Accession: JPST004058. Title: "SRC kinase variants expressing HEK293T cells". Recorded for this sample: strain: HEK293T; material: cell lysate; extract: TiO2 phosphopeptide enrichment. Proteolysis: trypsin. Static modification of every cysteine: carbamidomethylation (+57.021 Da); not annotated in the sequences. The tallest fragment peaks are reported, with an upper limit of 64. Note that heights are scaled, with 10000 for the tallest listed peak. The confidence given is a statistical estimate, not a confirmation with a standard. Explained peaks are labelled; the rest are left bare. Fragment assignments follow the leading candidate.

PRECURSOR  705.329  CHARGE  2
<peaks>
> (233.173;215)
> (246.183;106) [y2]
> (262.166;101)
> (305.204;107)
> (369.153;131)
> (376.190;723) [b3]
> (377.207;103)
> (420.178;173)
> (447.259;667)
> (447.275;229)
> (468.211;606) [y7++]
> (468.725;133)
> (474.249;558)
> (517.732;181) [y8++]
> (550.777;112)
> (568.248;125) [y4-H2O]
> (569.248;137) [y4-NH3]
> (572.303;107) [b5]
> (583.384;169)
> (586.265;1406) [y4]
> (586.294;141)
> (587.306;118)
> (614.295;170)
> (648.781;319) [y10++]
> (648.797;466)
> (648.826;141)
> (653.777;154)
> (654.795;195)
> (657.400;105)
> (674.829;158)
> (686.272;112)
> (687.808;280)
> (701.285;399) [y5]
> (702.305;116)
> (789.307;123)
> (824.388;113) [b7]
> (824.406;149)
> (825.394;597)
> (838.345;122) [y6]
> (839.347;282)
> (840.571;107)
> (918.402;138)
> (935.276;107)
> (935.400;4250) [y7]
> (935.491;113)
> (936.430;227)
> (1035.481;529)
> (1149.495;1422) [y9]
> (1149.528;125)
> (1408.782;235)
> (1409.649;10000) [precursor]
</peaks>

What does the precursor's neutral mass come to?
1408.643 Da, obtained as 2 × (m/z − 1.00728).

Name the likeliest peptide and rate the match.
LFDVPHDPY[Phospho]VK
Confidence: 99%

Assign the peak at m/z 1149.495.
The identity of the m/z 1149.495 peak is y9: the last 9 residues (DVPHDPYVK), charge 1+.

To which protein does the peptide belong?
Centromere protein K (CENPK, Q9BS16), residues 223 to 233.

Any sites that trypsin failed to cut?
None were missed.

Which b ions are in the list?
b3, b5 and b7.